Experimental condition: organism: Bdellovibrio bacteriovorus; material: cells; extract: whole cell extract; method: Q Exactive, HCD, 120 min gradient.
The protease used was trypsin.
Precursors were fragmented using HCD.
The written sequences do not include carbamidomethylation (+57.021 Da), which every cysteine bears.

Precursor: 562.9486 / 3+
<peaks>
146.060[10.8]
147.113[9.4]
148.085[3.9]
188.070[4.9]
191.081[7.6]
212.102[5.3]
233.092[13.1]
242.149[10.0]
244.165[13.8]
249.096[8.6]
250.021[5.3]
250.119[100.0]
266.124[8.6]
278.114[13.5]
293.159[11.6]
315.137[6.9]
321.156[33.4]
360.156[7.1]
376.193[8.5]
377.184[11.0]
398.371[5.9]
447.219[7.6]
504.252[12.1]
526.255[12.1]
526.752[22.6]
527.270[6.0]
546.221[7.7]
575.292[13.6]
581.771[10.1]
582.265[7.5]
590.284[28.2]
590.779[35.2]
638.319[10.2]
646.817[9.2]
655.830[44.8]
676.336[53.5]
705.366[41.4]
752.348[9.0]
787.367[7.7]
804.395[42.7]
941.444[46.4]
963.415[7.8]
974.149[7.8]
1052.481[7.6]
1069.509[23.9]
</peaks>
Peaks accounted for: LQ internal 242.15; a2 250.12; QH internal 266.12; b2 278.11; b3-NH3 360.16; y3 376.19; b3 377.18; y4 504.25; y9-H2O++ 526.26; y5 575.29; y10-H2O++ 590.28; y10-NH3++ 590.78; y11++ 655.83; y6 676.34; y12++ 705.37; y7-NH3 787.37; y7 804.40; y9-NH3 1052.48; y9 1069.51
Peptide candidates: {"NYVLQQHQTAQNSR": 0.99}
Chemical formula: C70H111N25O24; Calculated mass: 1685.8234 Da; Share of listed intensity explained: 62%; Precursor neutral mass: 1685.824 Da; Residues the ladder does not order: N1-Y2, L4-Q5, Q6-H7, N12-R14